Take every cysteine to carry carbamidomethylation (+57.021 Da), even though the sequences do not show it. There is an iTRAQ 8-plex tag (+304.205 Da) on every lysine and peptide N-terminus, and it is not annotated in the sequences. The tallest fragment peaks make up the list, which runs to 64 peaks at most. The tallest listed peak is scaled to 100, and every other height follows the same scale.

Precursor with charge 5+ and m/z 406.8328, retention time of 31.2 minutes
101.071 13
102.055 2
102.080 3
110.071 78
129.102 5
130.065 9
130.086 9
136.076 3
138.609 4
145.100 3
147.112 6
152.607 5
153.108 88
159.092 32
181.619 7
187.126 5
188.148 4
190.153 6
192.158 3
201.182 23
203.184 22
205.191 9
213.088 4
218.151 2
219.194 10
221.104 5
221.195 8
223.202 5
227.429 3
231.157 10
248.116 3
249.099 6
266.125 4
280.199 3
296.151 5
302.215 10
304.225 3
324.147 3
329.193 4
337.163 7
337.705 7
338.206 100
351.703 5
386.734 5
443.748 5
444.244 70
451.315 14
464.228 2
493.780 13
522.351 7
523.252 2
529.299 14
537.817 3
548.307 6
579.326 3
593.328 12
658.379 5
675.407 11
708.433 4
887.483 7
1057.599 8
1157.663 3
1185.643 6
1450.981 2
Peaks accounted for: 101.071 [imm(Q)], 110.071 [imm(H)], 159.092 [imm(W)], 213.088 [internal-DP], 231.157 [b1^2], 266.125 [internal-QH], 337.163 [internal-AQH], 338.206 [b3^2], 386.734 [b4^2], 444.244 [b5^2], 451.315 [y1], 493.780 [b6^2], 522.351 [y2], 529.299 [b7^2], 593.328 [b8^2], 658.379 [b3-17], 675.407 [b3], 708.433 [y3], 887.483 [b5], 1057.599 [b7], 1185.643 [b8]
Shortlist:
* RVDPDVAQHWAK	99%
Modifications: only the fixed ones
Formula: C77[13C]14H144N26[15N]2O24
Calculated mass: 2029.1319 Da
Mass error: -2.1 ppm
Explained intensity: 57%
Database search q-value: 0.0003
Precursor neutral mass: 2029.128 Da

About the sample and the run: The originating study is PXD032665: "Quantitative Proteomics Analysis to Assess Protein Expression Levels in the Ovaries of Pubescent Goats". The sample originates from Capra hircus. Experimental condition: strain: Anhui white goat; material: ovary; itraq mix: prepubertal and pubertal ovaries. Digestion: trypsin. The measurements were made on Q Exactive HF.